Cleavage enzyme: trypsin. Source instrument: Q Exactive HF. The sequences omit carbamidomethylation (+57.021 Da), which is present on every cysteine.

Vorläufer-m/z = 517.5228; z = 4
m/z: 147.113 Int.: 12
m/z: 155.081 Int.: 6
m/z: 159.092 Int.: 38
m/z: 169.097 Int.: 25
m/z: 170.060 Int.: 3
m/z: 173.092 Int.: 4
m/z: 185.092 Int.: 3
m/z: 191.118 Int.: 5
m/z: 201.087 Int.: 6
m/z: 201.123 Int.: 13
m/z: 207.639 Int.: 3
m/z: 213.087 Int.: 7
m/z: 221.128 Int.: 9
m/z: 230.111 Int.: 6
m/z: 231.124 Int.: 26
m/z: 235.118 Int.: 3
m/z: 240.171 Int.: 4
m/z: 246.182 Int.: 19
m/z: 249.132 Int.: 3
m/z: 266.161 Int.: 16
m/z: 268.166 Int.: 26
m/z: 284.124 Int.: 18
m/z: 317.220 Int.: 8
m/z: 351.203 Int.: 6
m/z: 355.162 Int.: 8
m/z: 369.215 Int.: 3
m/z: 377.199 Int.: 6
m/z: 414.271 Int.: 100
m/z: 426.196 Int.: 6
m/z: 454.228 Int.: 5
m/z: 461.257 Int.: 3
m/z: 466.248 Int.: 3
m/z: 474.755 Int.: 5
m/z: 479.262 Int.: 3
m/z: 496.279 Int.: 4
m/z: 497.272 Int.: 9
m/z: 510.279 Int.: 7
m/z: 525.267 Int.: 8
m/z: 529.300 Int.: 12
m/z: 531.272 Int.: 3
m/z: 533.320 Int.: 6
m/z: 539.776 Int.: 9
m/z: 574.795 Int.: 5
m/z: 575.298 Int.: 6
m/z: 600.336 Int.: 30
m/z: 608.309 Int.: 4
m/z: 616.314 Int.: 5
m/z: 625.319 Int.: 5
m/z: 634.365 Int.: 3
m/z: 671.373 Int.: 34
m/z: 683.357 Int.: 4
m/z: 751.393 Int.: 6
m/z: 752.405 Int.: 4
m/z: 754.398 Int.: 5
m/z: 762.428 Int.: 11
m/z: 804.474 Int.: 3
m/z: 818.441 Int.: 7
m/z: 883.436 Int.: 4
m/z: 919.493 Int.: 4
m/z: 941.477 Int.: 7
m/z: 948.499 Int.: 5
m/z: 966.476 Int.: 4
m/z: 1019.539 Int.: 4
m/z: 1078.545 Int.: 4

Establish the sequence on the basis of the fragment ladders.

Precursor: m/z 517.5228; charge: 4+; neutral mass: 2066.062 Da.

Reading from the C-terminal end, the y series starts at water plus a proton (19.018):
y1 147.113: +128.095 = K
y2 246.182: +99.069 = V
y3 317.220: +71.038 = A
y4 414.271: +97.051 = P
y5 529.300: +115.029 = D
y6 600.336: +71.036 = A
y7 671.373: +71.037 = A
y8 818.441: +147.068 = F
y9 919.493: +101.052 = T
Step from the final y ion to the whole peptide (MH+): 1147.58 = a gap that this step does not resolve

b-ion series, N-terminus onward, starting at 1.007 (a proton):
b2 266.161: +265.154 = possibly H + K (order not shown)
b? 533.320: +267.159 = a gap that this step does not resolve
b? 634.365: +101.045 = T
b? 762.428: +128.063 = Q
b? 948.499: +186.071 = W
b? 1019.539: +71.040 = A

Across the two ladders, b 1019.539 to the complement of y 919.493: 129.04 = E

These singly charged ions give only part of the sequence: {265.154}{267.159}TQWAETFAADPAVK.

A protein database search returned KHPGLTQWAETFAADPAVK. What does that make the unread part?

- KH: calculated 265.154, observed 265.154
- PGL: calculated 267.158, observed 267.159
The whole peptide comes to 2066.059 Da, against 2066.062 measured.

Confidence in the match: 99%
Ion assignments:
y1 +K: 147.113
y2 +V: 246.182
y3 +A: 317.220
y4 +P: 414.271
y4^2+: 207.639
y5 +D: 529.300
y6 +A: 600.336
y7 +A: 671.373
y8 +F: 818.441
y9 +T: 919.493
b2 +KH: 266.161
b5 +PGL: 533.320
b6 +T: 634.365
b7 +Q: 762.428
b8 +W: 948.499
b8^2+: 474.755
b9 +A: 1019.539
b9^2+: 510.279
b10^2+ +E: 574.795
b11^2+ +T: 625.319
b2-17: 249.132
b8-17^2+: 466.248
b11-18^2+: 616.314
internal-PG: 155.081
internal-PA: 169.097
internal-AE-28: 173.092
internal-DP-28: 185.092
internal-AE: 201.087
internal-DP: 213.087
internal-TQ: 230.111
internal-HP: 235.118
internal-PGL: 268.166
internal-ADP: 284.124
internal-AADP: 355.162
internal-PGLT: 369.215
internal-PGLTQ: 497.272
internal-PGLTQW: 683.357
imm. W: 159.092
b10^2+ isotope: 575.298